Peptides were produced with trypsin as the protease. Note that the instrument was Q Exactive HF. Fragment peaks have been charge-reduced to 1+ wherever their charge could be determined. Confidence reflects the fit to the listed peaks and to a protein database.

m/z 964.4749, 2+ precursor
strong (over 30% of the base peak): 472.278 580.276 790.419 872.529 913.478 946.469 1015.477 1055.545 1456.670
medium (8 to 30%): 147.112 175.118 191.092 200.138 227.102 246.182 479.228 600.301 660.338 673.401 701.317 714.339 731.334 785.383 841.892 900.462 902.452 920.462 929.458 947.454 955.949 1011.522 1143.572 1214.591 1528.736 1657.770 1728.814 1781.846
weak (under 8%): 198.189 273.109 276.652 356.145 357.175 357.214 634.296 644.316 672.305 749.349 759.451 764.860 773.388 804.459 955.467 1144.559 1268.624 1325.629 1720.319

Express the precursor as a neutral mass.
Neutral mass = 2 × (m/z − 1.00728) = 1926.935 Da.

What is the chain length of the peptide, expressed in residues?
A total of 18 residues.

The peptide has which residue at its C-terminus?
Lysine, written K.

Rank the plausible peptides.
AKAEGEQAKPEEGMPEVK
Conf.: confident

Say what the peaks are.
1015.48 is y9, 472.28 is y4, 1456.67 is b14, 913.48 is b9, 1781.85 is b17, 1728.81 is y16, 227.10 is PE internal, 246.18 is y2, 714.34 is b7, 1657.77 is y15, 955.95 is precursor-NH3^2, 1528.74 is y14, 785.38 is b8, 1143.57 is y10, 920.46 is y17-NH3^2, 660.34 is y6, 841.89 is b16^2, 200.14 is b2, 1214.59 is y11, 147.11 is y1, 1325.63 is b13, 955.47 is precursor-H2O^2, 1268.62 is b12, 764.86 is y14^2, 357.21 is y3-H2O, 356.15 is PEE internal

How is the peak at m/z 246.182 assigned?
That's y2 at m/z 246.182, in other words the last 2 residues (VK), charge 1+.

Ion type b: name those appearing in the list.
b2, b7, b8, b9, b12, b13, b14, b16 and b17.